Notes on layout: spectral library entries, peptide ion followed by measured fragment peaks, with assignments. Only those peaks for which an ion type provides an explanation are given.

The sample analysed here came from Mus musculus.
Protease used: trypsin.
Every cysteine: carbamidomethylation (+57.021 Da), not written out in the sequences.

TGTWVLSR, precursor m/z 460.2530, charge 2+
[131.081,15] = a(2)
[141.066,5] = b(2)-H2O
[158.092,8] = y(1)-NH3
[159.076,37] = b(2)
[159.091,35] = Imm-W
[173.129,5] = internal LS-CO
[175.119,38] = y(1)
[185.164,10] = internal VL-CO
[201.123,13] = internal LS
[213.159,4] = internal VL
[245.124,7] = y(2)-NH3
[258.161,5] = internal WV-CO
[260.123,6] = b(3)
[260.138,9] = internal TW-CO
[262.151,18] = y(2)
[270.122,7] = internal TW-H2O
[286.156,6] = internal WV
[288.134,11] = internal TW
[322.183,11] = y(5)-NH3²⁺
[330.694,5] = y(5)²⁺
[358.208,5] = y(3)-NH3
[375.235,61] = y(3)
[400.724,19] = y(7)-H2O²⁺
[428.190,6] = b(4)-H2O
[451.247,5] = parent-H2O²⁺
[474.303,100] = y(4)
[660.382,75] = y(5)
[761.430,19] = y(6)
[818.451,16] = y(7)
Estimated confidence: 0.99

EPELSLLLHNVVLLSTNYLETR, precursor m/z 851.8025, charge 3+
[102.055,20] = a(1)
[110.072,14] = Imm-H
[136.076,29] = Imm-Y
[175.119,39] = y(1)
[199.107,8] = a(2)
[199.180,13] = internal LL-CO
[201.122,11] = internal LS
[209.091,12] = b(2)-H2O
[227.102,8] = b(2)
[227.174,8] = internal LL
[276.166,23] = y(2)
[338.134,38] = b(3)-H2O
[405.207,11] = y(3)
[451.217,13] = b(4)-H2O
[518.294,14] = y(4)
[520.240,15] = internal NYLE
[538.249,13] = b(5)-H2O
[564.803,8] = b(10)-H2O²⁺
[614.340,24] = b(11)-H2O²⁺
[623.345,9] = b(11)²⁺
[651.336,9] = b(6)-H2O
[681.357,16] = y(5)
[764.419,11] = b(7)-H2O
[777.456,10] = b(14)-NH3²⁺
[795.399,27] = y(6)
[896.444,33] = y(7)
[983.479,100] = y(8)
[1014.555,7] = b(9)-H2O
[1043.083,6] = y(18)²⁺
[1096.561,55] = y(9)
[1128.601,31] = b(10)-H2O
[1209.642,54] = y(10)
[1227.676,38] = b(11)-H2O
[1308.719,23] = y(11)
[1326.744,26] = b(12)-H2O
[1439.822,11] = b(13)-H2O
Estimated confidence: 0.99

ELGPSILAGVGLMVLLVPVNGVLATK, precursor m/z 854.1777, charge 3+
[104.053,20] = Imm-M
[129.102,9] = y(1)-H2O
[147.113,6] = y(1)
[169.134,8] = internal VP-CO
[173.128,4] = internal SI-CO
[185.164,7] = internal VL-CO
[197.128,8] = internal VP
[199.181,5] = internal IL-CO
[201.123,4] = internal SI
[213.159,8] = internal VL
[215.140,6] = a(2)
[227.175,9] = internal IL
[228.135,4] = internal AGV
[248.160,6] = y(2)
[271.140,5] = internal VNG
[311.171,6] = internal PVN
[319.196,4] = y(3)
[368.194,4] = internal PVNG
[432.282,8] = y(4)
[449.771,9] = y(9)²⁺
[467.261,10] = internal PVNGV
[579.314,5] = b(6)-H2O
[580.343,7] = internal PVNGVL
[588.372,6] = y(6)
[692.404,8] = b(7)-H2O
[702.420,13] = y(7)
[880.527,5] = y(9)-H2O
[898.534,100] = y(9)
[919.533,6] = b(10)-H2O
[937.525,8] = b(10)
[976.544,6] = b(11)-H2O
[994.549,12] = b(11)
[997.601,28] = y(10)
[1089.621,9] = b(12)-H2O
[1107.641,28] = b(12)
[1110.689,12] = y(11)
[1220.669,4] = b(13)-H2O
[1223.766,5] = y(12)
[1238.673,18] = b(13)
[1337.751,9] = b(14)
Estimated confidence: 0.99

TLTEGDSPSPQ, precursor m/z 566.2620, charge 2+
[101.071,8] = Imm-Q
[102.055,6] = Imm-E
[130.050,5] = y(1)-NH3
[147.076,27] = y(1)
[187.144,30] = a(2)
[197.128,4] = b(2)-H2O
[215.139,14] = b(2)
[226.118,6] = y(2)-H2O
[227.102,5] = y(2)-NH3
[244.129,100] = y(2)
[316.187,5] = b(3)
[428.215,6] = y(4)
[686.302,4] = b(7)-H2O
Estimated confidence: 0.99

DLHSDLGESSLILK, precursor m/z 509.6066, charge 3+
[102.055,49] = Imm-E
[110.071,87] = Imm-H
[129.102,53] = y(1)-H2O
[147.112,41] = y(1)
[187.143,26] = y(3)²⁺
[201.122,34] = a(2)
[260.197,55] = y(2)
[366.176,23] = b(3)
[373.279,33] = y(3)
[573.398,27] = y(5)
[660.430,100] = y(6)
[738.344,46] = b(7)
Estimated confidence: 0.99

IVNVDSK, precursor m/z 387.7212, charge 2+
[129.102,83] = y(1)-H2O
[130.086,34] = y(1)-NH3
[147.113,50] = y(1)
[185.165,100] = a(2)
[213.160,17] = b(2)
[216.134,6] = y(2)-H2O
[234.145,48] = y(2)
[329.144,8] = internal NVD
[331.163,6] = y(3)-H2O
[349.172,36] = y(3)
[428.216,6] = internal VNVD
[448.241,9] = y(4)
[545.256,8] = y(5)-NH3
[562.281,68] = y(5)
[661.353,49] = y(6)
Estimated confidence: 0.99